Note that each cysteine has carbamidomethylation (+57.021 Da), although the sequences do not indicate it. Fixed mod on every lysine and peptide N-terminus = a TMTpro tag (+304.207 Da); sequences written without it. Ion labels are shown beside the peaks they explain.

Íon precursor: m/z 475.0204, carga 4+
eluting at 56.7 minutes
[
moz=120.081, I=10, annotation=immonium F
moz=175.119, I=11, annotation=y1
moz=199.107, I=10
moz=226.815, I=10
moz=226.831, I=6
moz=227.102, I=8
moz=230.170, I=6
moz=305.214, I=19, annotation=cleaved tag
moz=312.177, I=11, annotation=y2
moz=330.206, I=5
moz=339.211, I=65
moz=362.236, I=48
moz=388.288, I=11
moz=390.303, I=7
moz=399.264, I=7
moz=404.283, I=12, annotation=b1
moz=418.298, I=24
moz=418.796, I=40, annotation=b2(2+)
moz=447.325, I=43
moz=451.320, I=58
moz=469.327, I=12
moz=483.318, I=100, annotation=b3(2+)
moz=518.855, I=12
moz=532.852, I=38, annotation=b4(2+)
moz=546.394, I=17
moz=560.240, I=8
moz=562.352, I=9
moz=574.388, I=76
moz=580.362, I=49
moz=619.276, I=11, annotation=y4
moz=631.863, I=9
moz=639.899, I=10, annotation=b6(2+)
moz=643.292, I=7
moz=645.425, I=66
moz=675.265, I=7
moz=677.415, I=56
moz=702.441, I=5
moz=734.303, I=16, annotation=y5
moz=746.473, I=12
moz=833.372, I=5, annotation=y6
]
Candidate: VKEVVDFCHR (prob. 0.99)
Elemental formula: C72[13C]14H139N19[15N]4O22S | Calculated monoisotopic mass: 1896.0537 Da | Mass error: -0.6 ppm | Explained intensity: 30%

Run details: Protease for the digest: trypsin. Which instrument? Orbitrap Fusion Lumos.